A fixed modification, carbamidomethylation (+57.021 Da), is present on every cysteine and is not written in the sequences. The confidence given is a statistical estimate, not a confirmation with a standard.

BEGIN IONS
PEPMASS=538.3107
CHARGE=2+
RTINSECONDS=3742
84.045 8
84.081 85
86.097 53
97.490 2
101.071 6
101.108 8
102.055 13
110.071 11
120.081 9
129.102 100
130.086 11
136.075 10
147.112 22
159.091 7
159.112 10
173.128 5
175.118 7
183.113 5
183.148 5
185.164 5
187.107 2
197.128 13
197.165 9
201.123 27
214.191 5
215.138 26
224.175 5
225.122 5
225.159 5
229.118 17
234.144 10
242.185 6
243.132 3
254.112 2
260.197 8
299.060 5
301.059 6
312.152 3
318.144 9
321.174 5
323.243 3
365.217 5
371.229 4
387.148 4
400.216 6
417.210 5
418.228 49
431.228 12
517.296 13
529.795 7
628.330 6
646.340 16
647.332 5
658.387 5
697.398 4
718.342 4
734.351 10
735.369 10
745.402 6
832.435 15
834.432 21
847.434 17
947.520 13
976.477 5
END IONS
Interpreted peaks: y1 +K 147.11, y2 +S 234.14, y3 +S 321.17, y4 +P 418.23, y5 +V 517.30, y6 +W[Dioxidation] 735.37, y7 +V 834.43, y8 +L 947.52, b2 +KL 242.19, b5 +VW[Dioxidation]V 658.39, y1-H2O 129.10, y1-NH3 130.09, y4-H2O 400.22, y6-NH3 718.34, b2-H2O 224.18, b2-NH3 225.16, b3-H2O 323.24, a1 101.11, a2 214.19, precursor-NH3²⁺ 529.80, internal VW[Dioxidation]V 417.21, internal LVW[Dioxidation] 431.23, Imm-K-NH3 84.08, Imm-L/I 86.10, Imm-W 159.09
Proposed peptides:
1) KLVW[Dioxidation]VPSSK (confidence 90%)
PTMs: dioxidation on W4; Molecular formula: C50H82N12O14; Intensity explained: 59%; Bond coverage: 8 of 8; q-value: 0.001; Measured neutral mass: 1074.607 Da; Order not shown by the fragments: none

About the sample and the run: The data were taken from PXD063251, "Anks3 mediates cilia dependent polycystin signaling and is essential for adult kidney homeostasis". The sample was taken from Mus musculus. Experimental condition: strain: Pkd1 flox/flox; Pax8rtTA; TetOCre; material: primary kidney cell culture; extract: anti-Anks3 immunoprecipitate, 75 kDa gel band. Cleaved with trypsin. MS used: Q Exactive Plus.